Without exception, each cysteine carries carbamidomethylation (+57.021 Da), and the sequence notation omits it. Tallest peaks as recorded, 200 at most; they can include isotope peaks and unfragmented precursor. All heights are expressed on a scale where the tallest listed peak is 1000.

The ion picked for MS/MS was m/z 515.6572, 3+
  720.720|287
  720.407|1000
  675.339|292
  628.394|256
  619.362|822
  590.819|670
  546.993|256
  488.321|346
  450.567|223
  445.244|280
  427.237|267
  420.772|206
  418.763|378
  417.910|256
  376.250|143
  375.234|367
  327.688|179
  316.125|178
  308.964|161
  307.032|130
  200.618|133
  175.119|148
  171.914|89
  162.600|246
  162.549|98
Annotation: 175.119 is y1, 375.234 is y3, 488.321 is y4, 619.362 is y5, 720.407 is y6
Assignment: KLKGAILTTMLVTR [very likely]
Elemental formula: C69H129N19O18S | Monoisotopic mass: 1543.9484 Da | Backbone bonds with an ion: 5 of 13 | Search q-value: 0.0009 | From protein: calcium/calmodulin-dependent protein kinase (LOC113063851, A0A6P6M021) | Residues: 298-311 | Stretches of unproven order: K1-T8, V12-T13

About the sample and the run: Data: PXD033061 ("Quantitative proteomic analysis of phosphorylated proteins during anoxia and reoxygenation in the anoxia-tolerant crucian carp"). Taxon: Carassius carassius. Recorded for this sample: material: brain; extract: phosphopeptides (TiO2 enrichment). Enzymatic digestion was performed using trypsin. Spectra from Q Exactive.